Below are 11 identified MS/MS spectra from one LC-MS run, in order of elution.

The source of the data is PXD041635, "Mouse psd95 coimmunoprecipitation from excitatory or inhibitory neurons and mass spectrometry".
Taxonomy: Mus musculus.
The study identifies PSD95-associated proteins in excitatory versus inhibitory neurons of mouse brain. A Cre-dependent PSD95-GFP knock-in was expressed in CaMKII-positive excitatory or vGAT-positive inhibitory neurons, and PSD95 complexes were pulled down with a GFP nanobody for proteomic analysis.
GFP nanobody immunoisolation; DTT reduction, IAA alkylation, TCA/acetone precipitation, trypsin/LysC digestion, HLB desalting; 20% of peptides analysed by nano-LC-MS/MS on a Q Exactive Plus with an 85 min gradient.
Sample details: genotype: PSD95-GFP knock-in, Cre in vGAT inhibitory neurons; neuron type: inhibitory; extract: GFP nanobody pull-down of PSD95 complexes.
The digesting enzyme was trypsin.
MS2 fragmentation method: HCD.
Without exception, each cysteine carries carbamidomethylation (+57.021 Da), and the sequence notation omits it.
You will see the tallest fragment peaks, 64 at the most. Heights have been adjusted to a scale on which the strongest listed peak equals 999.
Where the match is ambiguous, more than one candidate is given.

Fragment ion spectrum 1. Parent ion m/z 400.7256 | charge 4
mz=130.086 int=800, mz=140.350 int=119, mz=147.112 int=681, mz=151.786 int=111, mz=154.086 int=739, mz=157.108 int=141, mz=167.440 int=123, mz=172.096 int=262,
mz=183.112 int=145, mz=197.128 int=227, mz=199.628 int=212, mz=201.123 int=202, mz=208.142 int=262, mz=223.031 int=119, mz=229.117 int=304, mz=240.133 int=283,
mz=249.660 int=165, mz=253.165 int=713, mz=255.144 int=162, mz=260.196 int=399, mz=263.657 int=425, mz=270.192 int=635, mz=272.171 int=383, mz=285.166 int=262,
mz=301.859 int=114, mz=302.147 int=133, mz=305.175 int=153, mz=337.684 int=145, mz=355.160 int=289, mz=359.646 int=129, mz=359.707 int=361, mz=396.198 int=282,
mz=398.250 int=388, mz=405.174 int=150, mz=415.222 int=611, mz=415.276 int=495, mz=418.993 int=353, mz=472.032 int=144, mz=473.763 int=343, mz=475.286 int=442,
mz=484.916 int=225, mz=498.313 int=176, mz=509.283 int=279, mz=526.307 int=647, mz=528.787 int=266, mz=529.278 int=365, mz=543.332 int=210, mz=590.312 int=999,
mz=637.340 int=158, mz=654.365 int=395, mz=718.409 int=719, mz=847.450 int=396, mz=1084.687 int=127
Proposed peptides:
1) LRQQQVEKDSQIK (confidence 99%)
Error: -0.5 ppm | Backbone bonds with an ion: 10 of 12 | Precursor neutral mass: 1598.873 Da
Explained peaks: y1-NH3 130.086, y1 147.112, b3++ 199.628, int(VE-CO) 201.123, int(VE) 229.117, b2-NH3 253.165, b4-NH3++ 255.144, y2 260.196, b4++ 263.657, b2 270.192, int(RQ) 285.166, y6++ 359.707, b3 398.250, y7-H2O++ 415.222, y8++ 473.763, y4 475.286, a4 498.313, b4-NH3 509.283, b4 526.307, y9-H2O++ 528.787, y9-NH3++ 529.278, y5 590.312, b5-NH3 637.340, b5 654.365, y6 718.409, y7 847.450

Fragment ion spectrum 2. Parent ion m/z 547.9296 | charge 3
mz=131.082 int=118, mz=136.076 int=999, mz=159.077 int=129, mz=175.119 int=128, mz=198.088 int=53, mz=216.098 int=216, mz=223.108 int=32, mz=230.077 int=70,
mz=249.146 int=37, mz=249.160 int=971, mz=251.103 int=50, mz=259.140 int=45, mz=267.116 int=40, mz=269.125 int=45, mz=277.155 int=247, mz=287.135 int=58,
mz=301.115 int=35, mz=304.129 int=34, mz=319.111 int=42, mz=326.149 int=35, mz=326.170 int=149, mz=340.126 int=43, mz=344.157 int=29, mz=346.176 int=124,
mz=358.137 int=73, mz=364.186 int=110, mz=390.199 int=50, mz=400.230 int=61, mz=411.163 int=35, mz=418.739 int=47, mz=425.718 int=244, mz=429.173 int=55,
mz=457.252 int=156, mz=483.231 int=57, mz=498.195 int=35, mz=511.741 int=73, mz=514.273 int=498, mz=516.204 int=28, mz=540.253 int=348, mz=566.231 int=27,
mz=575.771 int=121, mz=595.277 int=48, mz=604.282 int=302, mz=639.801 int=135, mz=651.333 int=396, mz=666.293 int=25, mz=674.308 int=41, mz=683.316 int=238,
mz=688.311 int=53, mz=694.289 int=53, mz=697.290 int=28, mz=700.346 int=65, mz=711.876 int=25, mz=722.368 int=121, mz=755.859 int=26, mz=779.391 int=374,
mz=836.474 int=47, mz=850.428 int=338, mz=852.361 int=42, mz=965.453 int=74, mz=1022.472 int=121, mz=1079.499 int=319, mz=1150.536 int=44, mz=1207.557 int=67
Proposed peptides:
1) LYSAGAGGDAGAHGGPQR (confidence 99%)
Error: +0.9 ppm | Backbone bonds with an ion: 15 of 17 | Precursor neutral mass: 1640.767 Da
Explained peaks: int(SA-CO) 131.082, imm(Y) 136.076, int(SA) 159.077, y1 175.119, int(SAG-H2O) 198.088, int(SAG) 216.098, int(YS-CO) 223.108, int(GGD) 230.077, a2 249.160, int(YS) 251.103, b2 277.155, int(SAGA) 287.135, int(AGGD) 301.115, y6++ 326.170, b3-H2O 346.176, b3 364.186, y8++ 390.199, y3 400.230, y9++ 425.718, y4 457.252, y10++ 483.231, y11++ 511.741, y5 514.273, y12++ 540.253, y13++ 575.771, y14-H2O++ 595.277, y14++ 604.282, y15++ 639.801, y6 651.333, y16-H2O++ 674.308, y16++ 683.316, y7 722.368, y8 779.391, y9 850.428, y10 965.453, y11 1022.472, y12 1079.499, y13 1150.536, y14 1207.557

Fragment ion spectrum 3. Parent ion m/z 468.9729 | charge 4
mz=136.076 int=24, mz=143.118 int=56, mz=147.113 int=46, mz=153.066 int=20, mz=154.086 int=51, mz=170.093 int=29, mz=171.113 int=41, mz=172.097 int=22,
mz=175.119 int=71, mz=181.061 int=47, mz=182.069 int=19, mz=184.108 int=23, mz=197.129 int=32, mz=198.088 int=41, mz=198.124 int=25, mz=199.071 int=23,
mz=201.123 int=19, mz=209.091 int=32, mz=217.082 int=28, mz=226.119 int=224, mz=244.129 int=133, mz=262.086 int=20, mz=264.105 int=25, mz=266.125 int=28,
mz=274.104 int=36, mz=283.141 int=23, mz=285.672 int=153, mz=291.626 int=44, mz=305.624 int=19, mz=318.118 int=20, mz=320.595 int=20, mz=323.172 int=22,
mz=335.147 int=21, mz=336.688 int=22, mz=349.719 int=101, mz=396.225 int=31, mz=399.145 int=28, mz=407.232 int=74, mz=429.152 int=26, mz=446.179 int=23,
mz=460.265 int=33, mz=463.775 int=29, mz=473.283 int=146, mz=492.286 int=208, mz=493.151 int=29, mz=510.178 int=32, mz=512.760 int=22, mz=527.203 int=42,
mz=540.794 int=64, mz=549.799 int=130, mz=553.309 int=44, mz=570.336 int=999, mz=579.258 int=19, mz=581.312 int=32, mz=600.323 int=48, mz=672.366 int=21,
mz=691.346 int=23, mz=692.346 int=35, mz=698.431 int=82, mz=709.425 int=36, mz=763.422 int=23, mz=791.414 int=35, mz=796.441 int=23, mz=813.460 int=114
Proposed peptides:
1) NM[Oxidation]HQM[Oxidation]TDGLDKPGQIR (confidence 99%)
Error: +0.4 ppm | Backbone bonds with an ion: 12 of 15 | Precursor neutral mass: 1871.862 Da
Explained peaks: int(GL-CO) 143.118, int(GL) 171.113, y1 175.119, b2-CH4SO 198.088, int(TD-H2O) 199.071, int(TD) 217.082, int(DK) 244.129, b2 262.086, b4++ 264.105, int(HQ) 266.125, int(TDG) 274.104, int(PGQ) 283.141, y5++ 285.672, b3-CH4SO 335.147, y6++ 349.719, int(PGQI) 396.225, b3 399.145, y7++ 407.232, y8++ 463.775, y4 473.283, y9++ 492.286, b4-NH3 510.178, b4 527.203, y10-H2O++ 540.794, y10++ 549.799, y5-NH3 553.309, y5 570.336, y11++ 600.323, y6 698.431, y7 813.460

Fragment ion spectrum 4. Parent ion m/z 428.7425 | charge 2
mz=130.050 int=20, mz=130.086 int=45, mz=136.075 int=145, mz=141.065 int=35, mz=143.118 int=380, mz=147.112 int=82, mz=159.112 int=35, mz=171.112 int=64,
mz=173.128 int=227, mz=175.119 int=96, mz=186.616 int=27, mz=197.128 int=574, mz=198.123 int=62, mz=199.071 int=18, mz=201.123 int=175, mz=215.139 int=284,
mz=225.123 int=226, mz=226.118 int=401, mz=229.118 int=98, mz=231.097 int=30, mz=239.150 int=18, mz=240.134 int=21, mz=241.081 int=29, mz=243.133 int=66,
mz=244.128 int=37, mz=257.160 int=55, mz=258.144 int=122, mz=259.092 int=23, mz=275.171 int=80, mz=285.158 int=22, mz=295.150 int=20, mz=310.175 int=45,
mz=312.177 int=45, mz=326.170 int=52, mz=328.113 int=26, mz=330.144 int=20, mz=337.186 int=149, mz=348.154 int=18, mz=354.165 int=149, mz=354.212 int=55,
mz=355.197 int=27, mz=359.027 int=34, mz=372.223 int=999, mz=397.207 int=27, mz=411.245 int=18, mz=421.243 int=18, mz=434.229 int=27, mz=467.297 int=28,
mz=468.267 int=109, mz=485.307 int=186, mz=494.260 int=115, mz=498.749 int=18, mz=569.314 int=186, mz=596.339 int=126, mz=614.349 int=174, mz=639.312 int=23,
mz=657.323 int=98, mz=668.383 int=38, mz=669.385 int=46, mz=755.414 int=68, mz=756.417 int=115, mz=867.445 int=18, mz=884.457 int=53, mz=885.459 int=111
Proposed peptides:
1) ELELPQK (confidence 99%)
Error: +0.3 ppm | Backbone bonds with an ion: 5 of 6 | Precursor neutral mass: 855.470 Da
Explained peaks: y1-NH3 130.086, y1 147.112, a2 215.139, b2-H2O 225.123, b2 243.133, y2-H2O 257.160, y2-NH3 258.144, y2 275.171, b3-H2O 354.165, y3-H2O 354.212, y3-NH3 355.197, y3 372.223, y4-H2O 467.297, y4 485.307, y5-H2O 596.339, y5 614.349
Another precursor seems to contribute: GIVEESVTGVHR/3 at m/z 428.23, with b2 171.112, y1 175.119, y2 312.177, y3 411.245, y4 468.267, y5 569.314, y6 668.383, y7 755.414, y8 884.457

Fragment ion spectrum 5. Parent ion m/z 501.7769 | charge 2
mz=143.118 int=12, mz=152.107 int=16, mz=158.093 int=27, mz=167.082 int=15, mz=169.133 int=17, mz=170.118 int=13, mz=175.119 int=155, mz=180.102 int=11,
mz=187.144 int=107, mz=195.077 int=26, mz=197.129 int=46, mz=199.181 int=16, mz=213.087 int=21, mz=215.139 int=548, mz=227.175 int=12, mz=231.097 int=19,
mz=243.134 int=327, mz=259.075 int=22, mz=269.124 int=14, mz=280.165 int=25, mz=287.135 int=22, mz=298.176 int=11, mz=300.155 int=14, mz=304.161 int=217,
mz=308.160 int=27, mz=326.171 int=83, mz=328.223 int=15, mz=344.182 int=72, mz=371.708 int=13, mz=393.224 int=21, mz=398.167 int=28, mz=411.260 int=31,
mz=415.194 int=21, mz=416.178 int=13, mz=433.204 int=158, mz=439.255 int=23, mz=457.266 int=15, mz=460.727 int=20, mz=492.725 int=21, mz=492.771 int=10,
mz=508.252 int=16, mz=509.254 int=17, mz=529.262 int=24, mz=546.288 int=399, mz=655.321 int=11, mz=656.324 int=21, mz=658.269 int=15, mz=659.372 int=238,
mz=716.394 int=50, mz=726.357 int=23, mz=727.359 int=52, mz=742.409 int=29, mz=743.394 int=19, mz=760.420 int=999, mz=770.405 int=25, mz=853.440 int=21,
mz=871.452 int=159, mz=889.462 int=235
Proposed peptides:
1) LETLLEER (confidence 99%)
Error: -0.1 ppm | Backbone bonds with an ion: 7 of 7 | Precursor neutral mass: 1001.539 Da
Explained peaks: y1-NH3 158.093, y1 175.119, int(LL-CO) 199.181, int(ET-H2O) 213.087, a2 215.139, int(LL) 227.175, int(ET) 231.097, b2 243.134, y2-NH3 287.135, y2 304.161, b3-H2O 326.171, int(TLL) 328.223, b3 344.182, y6-H2O++ 371.708, y3-H2O 415.194, y3-NH3 416.178, y3 433.204, b4-H2O 439.255, b4 457.266, precursor-H2O++ 492.771, y4-NH3 529.262, y4 546.288, y5 659.372, y6-H2O 742.409, y6-NH3 743.394, y6 760.420, y7-H2O 871.452, y7 889.462

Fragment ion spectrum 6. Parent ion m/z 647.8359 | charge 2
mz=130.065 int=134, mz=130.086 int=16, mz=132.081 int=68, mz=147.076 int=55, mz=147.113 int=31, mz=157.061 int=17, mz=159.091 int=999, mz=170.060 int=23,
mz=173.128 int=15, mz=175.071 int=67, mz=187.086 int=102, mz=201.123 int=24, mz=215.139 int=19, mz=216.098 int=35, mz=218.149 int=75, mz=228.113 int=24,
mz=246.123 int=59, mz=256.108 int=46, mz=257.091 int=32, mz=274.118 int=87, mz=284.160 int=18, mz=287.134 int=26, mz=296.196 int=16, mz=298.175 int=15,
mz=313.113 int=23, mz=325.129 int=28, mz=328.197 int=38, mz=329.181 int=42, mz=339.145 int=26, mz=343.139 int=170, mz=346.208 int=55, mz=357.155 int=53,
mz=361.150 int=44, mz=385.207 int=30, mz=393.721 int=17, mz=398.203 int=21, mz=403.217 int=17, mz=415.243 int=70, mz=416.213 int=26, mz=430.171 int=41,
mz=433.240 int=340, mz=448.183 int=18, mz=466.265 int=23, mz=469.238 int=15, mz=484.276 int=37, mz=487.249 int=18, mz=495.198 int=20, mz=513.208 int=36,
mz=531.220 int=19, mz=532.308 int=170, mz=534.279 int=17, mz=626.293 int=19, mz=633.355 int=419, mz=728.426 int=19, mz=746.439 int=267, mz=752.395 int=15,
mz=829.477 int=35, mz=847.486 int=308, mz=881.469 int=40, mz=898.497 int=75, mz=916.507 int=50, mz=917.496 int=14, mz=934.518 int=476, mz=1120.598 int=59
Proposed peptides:
1) SSWSTLTVSQAK (confidence 99%)
Error: +0.6 ppm | Backbone bonds with an ion: 10 of 11 | Precursor neutral mass: 1293.657 Da
Explained peaks: y1-NH3 130.086, a2 147.076, y1 147.113, b2-H2O 157.061, imm(W) 159.091, b2 175.071, y2-NH3 201.123, int(TL) 215.139, int(SQ) 216.098, y2 218.149, int(SW-CO) 246.123, int(SW-H2O) 256.108, int(SW) 274.118, int(SQA) 287.134, y3-H2O 328.197, y3-NH3 329.181, b3-H2O 343.139, y3 346.208, b3 361.150, int(STLT) 403.217, y8-H2O++ 415.243, y4-NH3 416.213, b4-H2O 430.171, y4 433.240, b4 448.183, b5-H2O 531.220, y5 532.308, y6 633.355, y7-H2O 728.426, y7 746.439, y8-H2O 829.477, y8 847.486, y9-H2O 916.507, y9-NH3 917.496, y9 934.518, y10 1120.598

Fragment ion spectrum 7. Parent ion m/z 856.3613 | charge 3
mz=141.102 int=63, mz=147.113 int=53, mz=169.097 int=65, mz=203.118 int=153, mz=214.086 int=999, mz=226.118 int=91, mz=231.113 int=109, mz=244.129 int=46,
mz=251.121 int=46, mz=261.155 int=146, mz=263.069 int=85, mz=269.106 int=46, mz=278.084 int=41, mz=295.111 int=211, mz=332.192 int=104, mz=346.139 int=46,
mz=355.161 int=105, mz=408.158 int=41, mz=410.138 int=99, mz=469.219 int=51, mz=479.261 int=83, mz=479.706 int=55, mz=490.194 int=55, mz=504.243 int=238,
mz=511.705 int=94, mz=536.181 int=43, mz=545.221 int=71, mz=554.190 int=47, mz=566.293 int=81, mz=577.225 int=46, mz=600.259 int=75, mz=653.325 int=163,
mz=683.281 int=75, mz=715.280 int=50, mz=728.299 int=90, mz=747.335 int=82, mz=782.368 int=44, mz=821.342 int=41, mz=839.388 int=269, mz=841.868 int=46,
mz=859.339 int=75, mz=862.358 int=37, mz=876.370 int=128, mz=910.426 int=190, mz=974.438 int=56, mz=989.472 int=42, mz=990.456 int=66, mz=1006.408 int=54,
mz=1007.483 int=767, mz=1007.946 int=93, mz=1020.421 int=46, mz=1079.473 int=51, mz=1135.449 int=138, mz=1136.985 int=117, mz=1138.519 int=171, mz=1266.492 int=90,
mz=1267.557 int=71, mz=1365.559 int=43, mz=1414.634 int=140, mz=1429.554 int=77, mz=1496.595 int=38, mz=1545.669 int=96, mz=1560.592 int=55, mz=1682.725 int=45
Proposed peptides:
1) FM[Oxidation]DGSPYAHMFEMPAGESSFANK (confidence 99%)
Error: +0.7 ppm | Backbone bonds with an ion: 18 of 22 | Precursor neutral mass: 2566.062 Da
Explained peaks: int(PA-CO) 141.102, y1 147.113, int(PA) 169.097, int(PAG) 226.118, b2-CH4SO 231.113, y2-NH3 244.129, y2 261.155, int(M[Oxidation]D) 263.069, int(HM) 269.106, b2 295.111, y3 332.192, b3-CH4SO 346.139, int(PAGE) 355.161, int(MFE) 408.158, b3 410.138, int(PYAH) 469.219, y4 479.261, b5-CH4SO 490.194, y10++ 504.243, b9++ 511.705, b5-H2O 536.181, int(HMFE) 545.221, b5 554.190, y5 566.293, b10++ 577.225, int(PYAHM) 600.259, y6 653.325, b12++ 715.280, y7 782.368, b8-CH4SO 821.342, y8 839.388, y15++ 841.868, y9 910.426, y10-H2O 989.472, y10-NH3 990.456, y10 1007.483, y20++ 1079.473, y21++ 1136.985, y11 1138.519, y12 1267.557, b12-CH4SO 1365.559, y13 1414.634, b12 1429.554, b13-CH4SO 1496.595, y14 1545.669, b13 1560.592, y15 1682.725

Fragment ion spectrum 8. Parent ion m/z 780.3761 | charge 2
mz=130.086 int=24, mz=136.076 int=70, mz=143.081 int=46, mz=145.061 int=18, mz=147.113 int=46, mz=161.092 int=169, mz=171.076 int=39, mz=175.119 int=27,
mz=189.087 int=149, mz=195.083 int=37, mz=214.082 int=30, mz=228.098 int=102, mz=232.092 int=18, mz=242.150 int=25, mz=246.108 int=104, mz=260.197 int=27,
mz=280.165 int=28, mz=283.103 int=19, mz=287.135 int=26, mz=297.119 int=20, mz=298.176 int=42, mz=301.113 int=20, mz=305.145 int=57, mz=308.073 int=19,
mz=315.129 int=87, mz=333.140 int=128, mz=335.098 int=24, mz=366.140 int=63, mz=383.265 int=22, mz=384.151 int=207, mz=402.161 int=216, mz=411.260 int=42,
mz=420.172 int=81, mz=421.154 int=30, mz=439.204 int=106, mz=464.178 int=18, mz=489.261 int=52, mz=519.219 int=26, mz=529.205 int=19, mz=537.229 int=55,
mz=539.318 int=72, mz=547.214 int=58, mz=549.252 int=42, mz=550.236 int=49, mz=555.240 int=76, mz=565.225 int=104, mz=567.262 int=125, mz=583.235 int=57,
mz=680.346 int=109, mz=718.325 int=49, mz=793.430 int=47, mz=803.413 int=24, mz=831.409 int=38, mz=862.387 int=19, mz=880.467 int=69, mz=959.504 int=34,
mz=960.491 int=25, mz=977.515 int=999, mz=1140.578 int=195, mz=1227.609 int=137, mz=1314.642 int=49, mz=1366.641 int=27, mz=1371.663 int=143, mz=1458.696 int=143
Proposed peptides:
1) GSTSGFLNIM[Oxidation]M[Oxidation]ELK (confidence 90%)
Error: +0.3 ppm | Backbone bonds with an ion: 6 of 13 | Precursor neutral mass: 1558.738 Da
Explained peaks: y1-NH3 130.086, b2 145.061, y1 147.113, b3-H2O 228.098, b3 246.108, y2 260.197, a4 305.145, b4-H2O 315.129, b4 333.140, b6-H2O 519.219, b6 537.229, y10 1227.609, y11 1314.642

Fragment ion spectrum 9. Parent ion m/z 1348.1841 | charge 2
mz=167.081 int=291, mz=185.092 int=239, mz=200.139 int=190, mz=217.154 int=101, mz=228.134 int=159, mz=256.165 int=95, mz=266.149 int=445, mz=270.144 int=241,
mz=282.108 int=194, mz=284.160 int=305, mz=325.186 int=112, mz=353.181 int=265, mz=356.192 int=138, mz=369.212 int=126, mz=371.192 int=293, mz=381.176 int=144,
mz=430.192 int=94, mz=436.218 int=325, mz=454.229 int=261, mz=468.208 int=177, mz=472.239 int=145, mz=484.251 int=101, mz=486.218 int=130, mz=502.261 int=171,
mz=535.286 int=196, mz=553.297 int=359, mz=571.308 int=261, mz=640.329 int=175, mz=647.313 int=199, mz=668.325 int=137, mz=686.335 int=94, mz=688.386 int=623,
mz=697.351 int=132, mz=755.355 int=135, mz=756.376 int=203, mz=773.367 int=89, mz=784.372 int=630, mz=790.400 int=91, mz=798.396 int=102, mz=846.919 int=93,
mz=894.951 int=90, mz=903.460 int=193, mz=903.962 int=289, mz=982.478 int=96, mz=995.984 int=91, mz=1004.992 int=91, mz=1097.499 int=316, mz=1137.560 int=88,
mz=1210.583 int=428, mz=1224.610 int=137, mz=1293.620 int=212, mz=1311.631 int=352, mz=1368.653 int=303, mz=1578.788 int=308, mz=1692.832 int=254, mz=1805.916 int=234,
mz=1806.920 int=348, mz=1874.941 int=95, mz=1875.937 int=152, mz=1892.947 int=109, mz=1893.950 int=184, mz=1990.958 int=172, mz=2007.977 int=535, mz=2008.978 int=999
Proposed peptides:
1) NLQQYHPTDITGPLNLSDPSVSTVV (confidence 99%)
Error: +1.3 ppm | Backbone bonds with an ion: 16 of 24 | Precursor neutral mass: 2694.354 Da
Explained peaks: int(PS-H2O) 167.081, int(PS) 185.092, a2 200.139, y2 217.154, b2 228.134, int(PSV-H2O) 266.149, int(PSV) 284.160, int(PLN) 325.186, b3 356.192, int(ITGP) 369.212, int(PSVS) 371.192, int(NLSD) 430.192, int(PSVST) 472.239, b4 484.251, int(PSVSTV) 571.308, int(PLNLSD) 640.329, b5 647.313, y7 688.386, a6 756.376, b6 784.372, b15++ 846.919, b16-NH3++ 894.951, b16++ 903.460, b16++ 13C 903.962, b8 982.478, b18-NH3++ 995.984, b9 1097.499, b21-NH3++ 1137.560, b10 1210.583, b11-H2O 1293.620, b11 1311.631, b12 1368.653, b14 1578.788, b15 1692.832, b16 1805.916, b16 13C 1806.920, b17-H2O 1874.941, b17-H2O 13C 1875.937, b17 1892.947, b17 13C 1893.950, b18-NH3 1990.958, b18 2007.977, b18 13C 2008.978

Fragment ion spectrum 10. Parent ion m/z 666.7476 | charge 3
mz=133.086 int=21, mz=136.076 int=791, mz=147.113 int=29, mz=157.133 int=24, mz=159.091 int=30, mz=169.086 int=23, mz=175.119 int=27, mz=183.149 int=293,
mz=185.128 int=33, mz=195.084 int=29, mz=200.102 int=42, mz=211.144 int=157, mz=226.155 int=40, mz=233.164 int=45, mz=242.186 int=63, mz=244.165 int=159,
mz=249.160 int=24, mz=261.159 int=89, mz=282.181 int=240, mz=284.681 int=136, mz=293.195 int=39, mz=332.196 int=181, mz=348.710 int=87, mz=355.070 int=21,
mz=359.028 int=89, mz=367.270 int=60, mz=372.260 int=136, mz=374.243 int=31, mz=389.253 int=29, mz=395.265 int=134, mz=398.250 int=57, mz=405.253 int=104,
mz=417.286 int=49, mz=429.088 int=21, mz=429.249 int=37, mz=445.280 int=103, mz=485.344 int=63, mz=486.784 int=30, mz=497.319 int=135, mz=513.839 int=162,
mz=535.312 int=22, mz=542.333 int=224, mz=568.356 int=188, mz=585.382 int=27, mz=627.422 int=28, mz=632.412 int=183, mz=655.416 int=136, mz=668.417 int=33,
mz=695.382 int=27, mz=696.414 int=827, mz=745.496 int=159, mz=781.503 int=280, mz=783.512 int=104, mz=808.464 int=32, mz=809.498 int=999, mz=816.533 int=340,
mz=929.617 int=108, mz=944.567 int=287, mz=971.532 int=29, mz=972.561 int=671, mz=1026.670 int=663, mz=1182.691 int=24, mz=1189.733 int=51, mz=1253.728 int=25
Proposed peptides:
1) RLQVAQLYPIAIFIKPK (confidence 99%)
Error: +1.0 ppm | Backbone bonds with an ion: 14 of 16 | Precursor neutral mass: 1997.221 Da
Explained peaks: imm(Y) 136.076, y1 147.113, int(IA-CO) 157.133, int(PI-CO) 183.149, int(IA) 185.128, int(AQ) 200.102, int(PI) 211.144, y2-H2O 226.155, int(IF-CO) 233.164, int(IK) 242.186, y2 244.165, b4++ 249.160, int(IF) 261.159, int(PIA) 282.181, b5++ 284.681, int(AIF) 332.196, b6++ 348.710, y3 372.260, int(IFI) 374.243, int(FIK) 389.253, int(PIAI) 395.265, b3 398.250, b7++ 405.253, int(IAIF) 445.280, y4 485.344, b8++ 486.784, b4 497.319, y9++ 513.839, b9++ 535.312, int(PIAIF) 542.333, b5 568.356, y5 632.412, int(PIAIFI) 655.416, a6 668.417, b6 696.414, y6 745.496, a7 781.503, b7 809.498, y7 816.533, y8 929.617, a8 944.567, b8 972.561, y9 1026.670, b10 1182.691, y10 1189.733, b11 1253.728

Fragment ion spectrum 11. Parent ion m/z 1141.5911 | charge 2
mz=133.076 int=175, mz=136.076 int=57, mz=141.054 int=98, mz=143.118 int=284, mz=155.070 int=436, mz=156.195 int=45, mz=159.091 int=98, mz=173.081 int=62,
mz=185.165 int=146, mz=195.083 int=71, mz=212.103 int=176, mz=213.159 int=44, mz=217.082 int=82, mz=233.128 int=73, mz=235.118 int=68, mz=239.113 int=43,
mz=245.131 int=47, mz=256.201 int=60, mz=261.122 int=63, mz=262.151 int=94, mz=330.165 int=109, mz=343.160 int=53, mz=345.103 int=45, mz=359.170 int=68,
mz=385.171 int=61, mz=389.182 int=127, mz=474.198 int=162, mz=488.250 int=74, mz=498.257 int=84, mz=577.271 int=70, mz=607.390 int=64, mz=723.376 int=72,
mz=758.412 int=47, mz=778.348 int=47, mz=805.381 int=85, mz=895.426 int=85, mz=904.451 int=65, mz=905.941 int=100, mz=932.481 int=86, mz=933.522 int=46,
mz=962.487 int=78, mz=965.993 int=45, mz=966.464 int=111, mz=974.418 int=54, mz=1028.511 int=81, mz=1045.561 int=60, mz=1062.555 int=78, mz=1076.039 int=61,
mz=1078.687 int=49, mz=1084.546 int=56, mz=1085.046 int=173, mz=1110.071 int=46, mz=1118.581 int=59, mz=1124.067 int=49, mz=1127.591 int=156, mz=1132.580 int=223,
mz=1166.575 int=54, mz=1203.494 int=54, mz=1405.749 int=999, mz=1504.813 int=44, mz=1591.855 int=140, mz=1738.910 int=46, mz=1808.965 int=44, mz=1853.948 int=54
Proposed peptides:
1) SEIVDFSVPFVETGISVMVAR (confidence 90%)
Error: +0.5 ppm | Backbone bonds with an ion: 9 of 20 | Precursor neutral mass: 2281.168 Da
Explained peaks: b2 217.082, b3 330.165, y7-NH3 758.412, b7 778.348, y9 933.522, y10 1062.555, precursor-H2O++ 1132.580, y13 1405.749, y14 1504.813, y15 1591.855, y16 1738.910, y17 1853.948